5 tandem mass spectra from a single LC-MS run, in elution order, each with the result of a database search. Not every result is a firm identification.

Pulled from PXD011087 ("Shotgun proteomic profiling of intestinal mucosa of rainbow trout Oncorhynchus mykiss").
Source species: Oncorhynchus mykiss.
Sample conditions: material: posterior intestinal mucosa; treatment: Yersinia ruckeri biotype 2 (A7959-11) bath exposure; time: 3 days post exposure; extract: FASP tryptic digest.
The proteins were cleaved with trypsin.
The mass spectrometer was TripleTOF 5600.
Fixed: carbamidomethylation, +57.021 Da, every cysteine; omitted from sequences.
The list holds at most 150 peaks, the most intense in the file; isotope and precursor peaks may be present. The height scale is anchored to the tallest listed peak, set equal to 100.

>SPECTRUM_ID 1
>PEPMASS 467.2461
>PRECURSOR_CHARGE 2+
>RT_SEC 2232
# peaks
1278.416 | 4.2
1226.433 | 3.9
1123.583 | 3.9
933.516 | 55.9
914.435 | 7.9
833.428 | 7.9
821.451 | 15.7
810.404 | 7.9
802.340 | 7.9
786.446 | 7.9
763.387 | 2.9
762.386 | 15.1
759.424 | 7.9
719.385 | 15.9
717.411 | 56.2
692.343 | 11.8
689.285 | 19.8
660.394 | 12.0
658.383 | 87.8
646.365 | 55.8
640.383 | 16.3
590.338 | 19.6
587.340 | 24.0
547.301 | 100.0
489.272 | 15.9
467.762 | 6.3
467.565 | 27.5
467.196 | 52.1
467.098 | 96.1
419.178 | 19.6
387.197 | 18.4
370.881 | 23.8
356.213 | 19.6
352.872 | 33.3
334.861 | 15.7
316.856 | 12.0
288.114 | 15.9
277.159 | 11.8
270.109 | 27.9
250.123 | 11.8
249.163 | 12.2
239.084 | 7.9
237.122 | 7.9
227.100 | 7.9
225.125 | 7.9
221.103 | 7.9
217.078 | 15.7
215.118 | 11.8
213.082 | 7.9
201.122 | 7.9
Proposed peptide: DTAVMQLR 85%
Mods: none
Theoretical neutral mass: 932.4750 Da
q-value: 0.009
Observed mass: 932.478 Da
What each peak is:
217.078 b2
270.109 b3-H2O
288.114 b3
547.301 y4
646.365 y5
717.411 y6

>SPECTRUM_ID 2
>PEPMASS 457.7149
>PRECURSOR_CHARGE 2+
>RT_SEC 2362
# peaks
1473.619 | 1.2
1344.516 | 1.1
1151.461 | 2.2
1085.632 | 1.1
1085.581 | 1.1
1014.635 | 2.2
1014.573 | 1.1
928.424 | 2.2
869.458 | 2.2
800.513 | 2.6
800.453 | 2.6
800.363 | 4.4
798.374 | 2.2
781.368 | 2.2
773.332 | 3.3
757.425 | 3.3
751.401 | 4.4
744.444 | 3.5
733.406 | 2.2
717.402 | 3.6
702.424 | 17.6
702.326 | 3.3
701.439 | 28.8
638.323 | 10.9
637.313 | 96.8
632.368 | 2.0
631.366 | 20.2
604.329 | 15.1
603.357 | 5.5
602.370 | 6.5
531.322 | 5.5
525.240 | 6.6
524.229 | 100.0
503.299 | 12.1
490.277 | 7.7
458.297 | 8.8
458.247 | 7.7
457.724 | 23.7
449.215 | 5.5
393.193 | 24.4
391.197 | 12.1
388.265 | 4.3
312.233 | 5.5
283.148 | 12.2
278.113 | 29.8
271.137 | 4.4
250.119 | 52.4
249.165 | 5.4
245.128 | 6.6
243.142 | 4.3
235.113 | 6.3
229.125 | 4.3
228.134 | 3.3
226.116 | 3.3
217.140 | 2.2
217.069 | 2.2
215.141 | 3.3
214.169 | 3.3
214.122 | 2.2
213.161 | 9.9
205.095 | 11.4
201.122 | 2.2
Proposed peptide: NYLMTVSS 60%
Observed mass: 913.415 Da
What each peak is:
201.122 int TV
245.128 int LM
250.119 a2
278.113 b2
391.197 b3
393.193 y4
524.229 y5
637.313 y6
638.323 y6 13C
800.363 y7

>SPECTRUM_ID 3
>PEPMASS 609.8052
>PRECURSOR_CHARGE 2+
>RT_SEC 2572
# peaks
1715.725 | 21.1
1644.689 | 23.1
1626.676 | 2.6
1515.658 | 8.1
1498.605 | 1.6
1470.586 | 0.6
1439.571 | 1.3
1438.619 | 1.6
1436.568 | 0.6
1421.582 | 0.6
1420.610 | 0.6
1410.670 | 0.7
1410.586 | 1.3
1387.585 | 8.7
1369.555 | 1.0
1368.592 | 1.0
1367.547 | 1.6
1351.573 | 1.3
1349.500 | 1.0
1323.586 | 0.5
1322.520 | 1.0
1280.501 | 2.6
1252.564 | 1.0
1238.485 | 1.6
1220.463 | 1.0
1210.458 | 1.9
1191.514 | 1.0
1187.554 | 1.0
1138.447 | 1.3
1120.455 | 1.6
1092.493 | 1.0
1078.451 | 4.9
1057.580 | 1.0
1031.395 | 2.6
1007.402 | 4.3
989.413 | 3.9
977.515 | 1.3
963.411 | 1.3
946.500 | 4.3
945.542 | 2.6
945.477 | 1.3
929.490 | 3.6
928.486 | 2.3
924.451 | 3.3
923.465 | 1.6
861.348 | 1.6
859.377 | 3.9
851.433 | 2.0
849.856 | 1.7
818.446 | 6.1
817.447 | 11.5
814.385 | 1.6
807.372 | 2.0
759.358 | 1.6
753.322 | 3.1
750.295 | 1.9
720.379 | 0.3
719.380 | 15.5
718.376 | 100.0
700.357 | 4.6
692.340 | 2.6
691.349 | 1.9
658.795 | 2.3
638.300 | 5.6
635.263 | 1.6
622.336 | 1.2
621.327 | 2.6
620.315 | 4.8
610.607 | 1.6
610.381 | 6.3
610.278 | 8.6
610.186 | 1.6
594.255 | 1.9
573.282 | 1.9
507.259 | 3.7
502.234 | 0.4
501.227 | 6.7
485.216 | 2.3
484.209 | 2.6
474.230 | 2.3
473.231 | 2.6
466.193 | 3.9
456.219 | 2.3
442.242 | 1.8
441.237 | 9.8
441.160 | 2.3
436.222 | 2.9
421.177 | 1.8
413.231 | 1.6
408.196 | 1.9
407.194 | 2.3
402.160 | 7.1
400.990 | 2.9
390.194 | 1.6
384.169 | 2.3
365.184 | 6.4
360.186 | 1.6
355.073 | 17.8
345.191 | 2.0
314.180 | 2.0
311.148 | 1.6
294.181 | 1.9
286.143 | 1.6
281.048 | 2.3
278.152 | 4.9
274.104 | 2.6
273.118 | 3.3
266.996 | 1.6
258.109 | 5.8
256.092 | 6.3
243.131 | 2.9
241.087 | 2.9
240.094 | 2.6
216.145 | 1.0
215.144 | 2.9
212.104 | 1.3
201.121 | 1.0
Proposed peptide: GSEQVPTLEMK 99%
Mods: none
Theoretical neutral mass: 1217.5962 Da
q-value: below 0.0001
Observed mass: 1217.596 Da
What each peak is:
256.092 b3-H2O
274.104 b3
278.152 y2
402.160 b4
407.194 y3
473.231 a5
501.227 b5
502.234 b5 13C
621.327 y5
622.336 y5 13C
718.376 y6
719.380 y6 13C
720.379 y6 13C2
817.447 y7
818.446 y7 13C
928.486 y8-NH3

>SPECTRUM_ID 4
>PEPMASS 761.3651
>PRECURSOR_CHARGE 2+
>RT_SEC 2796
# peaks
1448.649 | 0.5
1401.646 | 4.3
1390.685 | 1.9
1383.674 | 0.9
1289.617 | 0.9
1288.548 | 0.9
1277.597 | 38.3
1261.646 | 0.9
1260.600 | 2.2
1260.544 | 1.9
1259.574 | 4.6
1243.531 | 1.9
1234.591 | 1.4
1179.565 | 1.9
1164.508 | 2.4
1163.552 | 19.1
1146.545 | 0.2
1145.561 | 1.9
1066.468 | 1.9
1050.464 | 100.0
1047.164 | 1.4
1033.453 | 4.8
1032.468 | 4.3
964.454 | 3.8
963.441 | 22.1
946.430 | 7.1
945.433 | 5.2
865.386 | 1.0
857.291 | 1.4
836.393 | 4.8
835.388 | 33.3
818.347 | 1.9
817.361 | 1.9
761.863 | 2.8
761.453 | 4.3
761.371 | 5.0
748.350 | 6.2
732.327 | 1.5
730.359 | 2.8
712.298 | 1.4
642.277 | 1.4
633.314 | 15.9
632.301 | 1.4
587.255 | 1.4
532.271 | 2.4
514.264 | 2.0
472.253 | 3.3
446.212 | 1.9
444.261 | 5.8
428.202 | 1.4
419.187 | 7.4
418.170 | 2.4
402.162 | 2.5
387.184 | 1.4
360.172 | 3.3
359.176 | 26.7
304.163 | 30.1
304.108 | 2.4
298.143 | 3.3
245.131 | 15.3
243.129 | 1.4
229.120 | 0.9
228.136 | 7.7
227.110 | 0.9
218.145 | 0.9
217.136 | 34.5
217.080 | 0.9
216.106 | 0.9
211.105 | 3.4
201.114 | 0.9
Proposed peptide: MINLSQSDTIDER 99%
Mods: none
Theoretical neutral mass: 1520.7141 Da
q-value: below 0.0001
Observed mass: 1520.716 Da
What each peak is:
217.080 int DT
217.136 a2
228.136 int IN
245.131 b2
304.163 y2
359.176 b3
402.162 y3-NH3
419.187 y3
444.261 a4
472.253 b4
514.264 y4-H2O
532.271 y4
633.314 y5
748.350 y6
817.361 y7-H2O
818.347 y7-NH3
835.388 y7
836.393 y7 13C
945.433 y8-H2O
946.430 y8-NH3
963.441 y8
1032.468 y9-H2O
1033.453 y9-NH3
1050.464 y9
1145.561 y10-H2O
1146.545 y10-NH3
1163.552 y10
1259.574 y11-H2O
1260.544 y11-NH3
1277.597 y11
1390.685 y12

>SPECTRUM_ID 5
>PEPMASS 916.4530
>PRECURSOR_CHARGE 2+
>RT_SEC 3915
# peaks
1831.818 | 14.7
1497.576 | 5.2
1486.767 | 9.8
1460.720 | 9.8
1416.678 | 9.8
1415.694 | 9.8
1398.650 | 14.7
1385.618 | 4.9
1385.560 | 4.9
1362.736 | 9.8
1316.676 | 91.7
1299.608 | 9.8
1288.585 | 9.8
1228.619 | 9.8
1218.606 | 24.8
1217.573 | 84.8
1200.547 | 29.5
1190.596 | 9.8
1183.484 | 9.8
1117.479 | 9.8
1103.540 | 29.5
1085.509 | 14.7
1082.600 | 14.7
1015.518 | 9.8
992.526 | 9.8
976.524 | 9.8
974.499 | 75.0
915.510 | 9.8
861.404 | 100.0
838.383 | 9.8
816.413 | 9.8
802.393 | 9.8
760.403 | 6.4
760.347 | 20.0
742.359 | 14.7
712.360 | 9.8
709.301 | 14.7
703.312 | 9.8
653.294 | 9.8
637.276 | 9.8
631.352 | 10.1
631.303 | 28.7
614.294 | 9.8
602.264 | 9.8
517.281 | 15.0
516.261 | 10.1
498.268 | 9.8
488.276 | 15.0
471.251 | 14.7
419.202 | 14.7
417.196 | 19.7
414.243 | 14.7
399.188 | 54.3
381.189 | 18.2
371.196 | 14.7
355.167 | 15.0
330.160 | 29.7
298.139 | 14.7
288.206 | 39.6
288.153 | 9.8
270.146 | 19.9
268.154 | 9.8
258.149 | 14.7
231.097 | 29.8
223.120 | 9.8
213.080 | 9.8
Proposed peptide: SVTEVVNELTENNDLR 99%
Mods: none
Theoretical neutral mass: 1830.8959 Da
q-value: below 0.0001
Observed mass: 1830.891 Da
What each peak is:
231.097 int TE
270.146 b3-H2O
288.153 b3
288.206 y2
399.188 b4-H2O
417.196 b4
516.261 b5
517.281 y4
614.294 y5-NH3
631.303 y5
712.360 b7-NH3
742.359 y6-H2O
760.347 y6
861.404 y7
974.499 y8
1085.509 y9-H2O
1103.540 y9
1200.547 y10-NH3
1217.573 y10
1299.608 y11-NH3
1415.694 y12